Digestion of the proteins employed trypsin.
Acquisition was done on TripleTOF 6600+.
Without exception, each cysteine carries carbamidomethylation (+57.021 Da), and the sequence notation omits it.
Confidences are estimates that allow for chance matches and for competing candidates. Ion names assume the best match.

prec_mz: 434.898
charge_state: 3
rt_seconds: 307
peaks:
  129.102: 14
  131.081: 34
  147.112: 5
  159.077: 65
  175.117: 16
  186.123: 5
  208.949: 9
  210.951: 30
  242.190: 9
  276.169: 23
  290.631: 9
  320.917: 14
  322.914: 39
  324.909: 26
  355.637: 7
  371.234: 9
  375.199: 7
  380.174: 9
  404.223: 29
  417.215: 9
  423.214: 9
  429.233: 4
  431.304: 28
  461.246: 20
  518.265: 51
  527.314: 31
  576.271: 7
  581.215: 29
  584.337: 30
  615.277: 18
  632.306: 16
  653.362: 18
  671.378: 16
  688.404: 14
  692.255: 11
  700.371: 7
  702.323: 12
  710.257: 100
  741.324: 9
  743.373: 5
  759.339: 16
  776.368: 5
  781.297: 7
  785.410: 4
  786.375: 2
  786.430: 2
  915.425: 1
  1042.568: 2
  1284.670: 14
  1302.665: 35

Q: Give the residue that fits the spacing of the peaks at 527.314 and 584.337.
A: A residue mass of 57.021, that of glycine (G), matches the observed gap of 57.023.

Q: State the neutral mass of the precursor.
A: 1301.672 Da. Working: subtract the proton mass 1.00728 from the m/z, then multiply by 3.

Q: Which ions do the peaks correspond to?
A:
y1 175.12
b2 242.19
y2 276.17
b3 371.23
y8-NH3^2 380.17
y3 404.22
y4 461.25
y5 518.27
b5 527.31
b6 584.34
y6-NH3 615.28
y6 632.31
b7-H2O 653.36
b7 671.38
y7-NH3 702.32
y8-NH3 759.34
y8 776.37
b8 785.41
y10-NH3 915.43
p 1302.67

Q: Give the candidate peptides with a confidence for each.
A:
- KIEGVGSNGGQTR, probability 0.99